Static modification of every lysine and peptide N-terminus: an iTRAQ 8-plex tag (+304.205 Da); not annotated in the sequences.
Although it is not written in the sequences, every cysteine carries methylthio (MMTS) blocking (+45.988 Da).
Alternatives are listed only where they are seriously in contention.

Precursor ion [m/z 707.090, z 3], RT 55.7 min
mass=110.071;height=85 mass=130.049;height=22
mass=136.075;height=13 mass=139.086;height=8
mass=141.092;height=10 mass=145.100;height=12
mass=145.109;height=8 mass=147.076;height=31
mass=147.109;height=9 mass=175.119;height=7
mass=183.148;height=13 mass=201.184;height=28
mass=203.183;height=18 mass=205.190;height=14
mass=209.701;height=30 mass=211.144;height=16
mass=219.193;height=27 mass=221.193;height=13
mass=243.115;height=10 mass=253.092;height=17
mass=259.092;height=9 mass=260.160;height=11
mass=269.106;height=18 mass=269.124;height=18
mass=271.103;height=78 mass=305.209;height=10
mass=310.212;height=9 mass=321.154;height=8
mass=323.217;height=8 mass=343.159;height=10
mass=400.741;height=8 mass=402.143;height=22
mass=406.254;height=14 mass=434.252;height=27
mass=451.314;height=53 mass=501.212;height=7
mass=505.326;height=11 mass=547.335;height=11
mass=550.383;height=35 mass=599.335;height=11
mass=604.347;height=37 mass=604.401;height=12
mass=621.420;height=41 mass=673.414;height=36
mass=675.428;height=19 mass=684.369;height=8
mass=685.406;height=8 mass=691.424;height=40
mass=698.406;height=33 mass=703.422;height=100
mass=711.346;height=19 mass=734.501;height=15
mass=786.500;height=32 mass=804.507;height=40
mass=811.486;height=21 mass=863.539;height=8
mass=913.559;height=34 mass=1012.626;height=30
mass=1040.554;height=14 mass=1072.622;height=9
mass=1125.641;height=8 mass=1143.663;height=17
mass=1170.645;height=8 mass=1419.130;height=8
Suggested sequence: TVVSIPNGPSELAVK
Posterior probability: 99%
Next best: none in contention
Calculated monoisotopic mass: 2118.2510 Da
Explained intensity: 27%
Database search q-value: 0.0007
Precursor neutral mass: 2118.248 Da
Order taken from the database: V3-S4, P6-G8, P9-S10
Explained peaks: {"y1": 451.314, "y2": 550.383, "y3": 621.420, "y4": 734.501, "y5": 863.539, "b1": 406.254, "b2": 505.326, "b4": 691.424, "b5": 804.507, "b8": 1072.622, "b4-H2O": 673.414, "b5-H2O": 786.500, "internal-PNG": 269.124, "intact tag": 305.209}

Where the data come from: The origin of the sample is Triticum aestivum. Conditions of this sample: strain: near-isogenic line pair qDSI.4B.1-8; material: flag leaf; time: 7 days after anthesis; fraction: 8. Protein digestion was performed with trypsin. The mass spectrometer was Q Exactive HF.